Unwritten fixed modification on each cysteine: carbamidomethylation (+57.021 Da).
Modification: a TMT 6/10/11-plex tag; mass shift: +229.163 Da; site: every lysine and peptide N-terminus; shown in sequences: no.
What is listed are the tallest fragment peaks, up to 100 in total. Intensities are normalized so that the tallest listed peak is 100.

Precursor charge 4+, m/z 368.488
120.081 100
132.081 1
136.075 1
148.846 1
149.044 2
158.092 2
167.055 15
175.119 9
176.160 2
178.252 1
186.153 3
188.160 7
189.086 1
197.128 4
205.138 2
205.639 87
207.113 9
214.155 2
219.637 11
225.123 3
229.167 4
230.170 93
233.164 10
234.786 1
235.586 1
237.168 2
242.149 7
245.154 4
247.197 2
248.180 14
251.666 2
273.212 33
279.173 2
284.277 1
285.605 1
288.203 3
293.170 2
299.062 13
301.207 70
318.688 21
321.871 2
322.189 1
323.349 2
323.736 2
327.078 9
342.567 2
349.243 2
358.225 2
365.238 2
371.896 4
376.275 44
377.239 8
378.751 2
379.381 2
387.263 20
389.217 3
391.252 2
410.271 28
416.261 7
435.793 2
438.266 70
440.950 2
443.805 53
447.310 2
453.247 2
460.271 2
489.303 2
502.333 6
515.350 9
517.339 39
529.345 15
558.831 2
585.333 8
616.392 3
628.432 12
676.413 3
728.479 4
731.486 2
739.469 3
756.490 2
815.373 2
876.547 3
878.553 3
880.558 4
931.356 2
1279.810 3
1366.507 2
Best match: AHFLQLRK (prob. 98%)
Mods: only the fixed ones
Theoretical neutral mass: 1469.9236 Da
Bonds covered: 5 of 7
Species: Homo sapiens
Residues whose order the peaks leave open: Q5-R7
Fragment annotation: [(120.081, "imm(F)"), (214.155, "LQ-CO internal"), (219.637, "b2++"), (230.170, "tag ion"), (242.149, "LQ internal"), (273.212, "a1"), (293.170, "b3++"), (301.207, "b1"), (376.275, "y1"), (378.751, "y4-NH3++"), (387.263, "y4++"), (389.217, "FLQ internal"), (410.271, "a2"), (438.266, "b2"), (443.805, "y5++"), (515.350, "y2-NH3"), (517.339, "y6++"), (585.333, "b3"), (628.432, "y3-NH3"), (756.490, "y4-NH3")]

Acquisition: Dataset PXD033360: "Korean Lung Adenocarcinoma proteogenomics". The origin of the sample is Homo sapiens. Recorded for this sample: material: lung tissue; clinical group: never-smoker lung adenocarcinoma without EGFR or ALK alteration; extract: tryptic peptides, high-pH reversed-phase fraction, global proteome; fraction: 6. Enzymatic digestion was performed using trypsin. Mass spectrometer: Q Exactive. Fragmentation method: HCD.